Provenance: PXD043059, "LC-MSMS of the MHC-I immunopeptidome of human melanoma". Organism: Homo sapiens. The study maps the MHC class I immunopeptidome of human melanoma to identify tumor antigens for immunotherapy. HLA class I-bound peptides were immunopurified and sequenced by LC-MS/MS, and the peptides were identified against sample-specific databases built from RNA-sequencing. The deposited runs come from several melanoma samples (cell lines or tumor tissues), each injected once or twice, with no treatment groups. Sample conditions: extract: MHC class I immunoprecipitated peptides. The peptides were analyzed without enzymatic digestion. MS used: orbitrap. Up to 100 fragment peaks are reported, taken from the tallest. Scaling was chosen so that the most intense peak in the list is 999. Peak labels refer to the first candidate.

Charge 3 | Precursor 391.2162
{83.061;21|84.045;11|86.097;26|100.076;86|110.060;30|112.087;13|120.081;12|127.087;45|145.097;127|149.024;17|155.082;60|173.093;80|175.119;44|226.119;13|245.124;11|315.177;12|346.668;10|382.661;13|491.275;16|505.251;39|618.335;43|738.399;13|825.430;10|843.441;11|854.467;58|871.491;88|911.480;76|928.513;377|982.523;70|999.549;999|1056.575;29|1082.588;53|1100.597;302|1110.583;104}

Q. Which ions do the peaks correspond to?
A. 175.119 is y1 +R, 505.251 is y4 +GWS, 618.335 is y5 +L, 871.491 is y7 +PR, 928.513 is y8 +G, 999.549 is y9 +A, 1100.597 is y10 +T, 173.093 is b2 +AT, 245.124 is y2-NH3, 854.467 is y7-NH3, 911.480 is y8-NH3, 982.523 is y9-NH3, 491.275 is y9-H2O++, 1082.588 is y10-H2O, 155.082 is b2-H2O, 226.119 is b3-H2O, 145.097 is a2, 86.097 is imm(L/I), 112.087 is imm(R-NH3)

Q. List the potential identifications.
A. ATAGPRLGWSR
How sure: 0.99
Lower-ranked matches: n/a